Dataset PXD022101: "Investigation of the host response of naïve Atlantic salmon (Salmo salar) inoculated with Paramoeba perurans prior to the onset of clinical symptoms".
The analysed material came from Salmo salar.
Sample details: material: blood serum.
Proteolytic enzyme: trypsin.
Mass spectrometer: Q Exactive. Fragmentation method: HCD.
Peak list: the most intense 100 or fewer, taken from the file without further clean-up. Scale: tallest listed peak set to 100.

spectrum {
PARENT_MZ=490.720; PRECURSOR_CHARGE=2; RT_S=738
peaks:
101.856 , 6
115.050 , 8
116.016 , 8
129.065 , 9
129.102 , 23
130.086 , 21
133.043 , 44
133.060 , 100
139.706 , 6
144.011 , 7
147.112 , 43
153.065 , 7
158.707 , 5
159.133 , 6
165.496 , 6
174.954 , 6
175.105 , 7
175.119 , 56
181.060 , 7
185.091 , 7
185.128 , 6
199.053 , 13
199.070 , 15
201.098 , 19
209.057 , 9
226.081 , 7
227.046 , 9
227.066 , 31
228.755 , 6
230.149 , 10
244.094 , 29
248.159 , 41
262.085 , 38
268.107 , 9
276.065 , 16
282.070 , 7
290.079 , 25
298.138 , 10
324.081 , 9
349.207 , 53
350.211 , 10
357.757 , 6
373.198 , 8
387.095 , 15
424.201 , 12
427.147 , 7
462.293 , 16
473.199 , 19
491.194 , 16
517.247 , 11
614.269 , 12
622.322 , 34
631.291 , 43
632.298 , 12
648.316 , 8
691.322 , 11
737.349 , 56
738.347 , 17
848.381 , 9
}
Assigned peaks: [(147.112, "y1"), (248.159, "y2"), (349.207, "y3"), (462.293, "y4"), (622.322, "y5"), (737.349, "y6"), (244.094, "b2"), (129.102, "y1-H2O"), (130.086, "y1-NH3"), (230.149, "y2-H2O"), (848.381, "y7-NH3"), (424.201, "y7-H2O²⁺"), (226.081, "b2-H2O"), (227.066, "b2-NH3"), (133.043, "Imm-C(cam)"), (350.211, "y3 isotope"), (738.347, "y6 isotope")]
Likeliest peptide: DQDC(+57.02)LTTK
Reliability: 0.99
Mods: carbamidomethylation on C4; Formula: C38H65N11O17S; Theoretical neutral mass: 979.4281 Da; Matched intensity: 43%; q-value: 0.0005; Source protein: Uncharacterized protein si:ch1073-126c3.2 (si:ch1073-126c3.2, A0A1S3SDM0); Residues: 181-188; Measured neutral mass: 979.425 Da; Order taken from the database: D1-Q2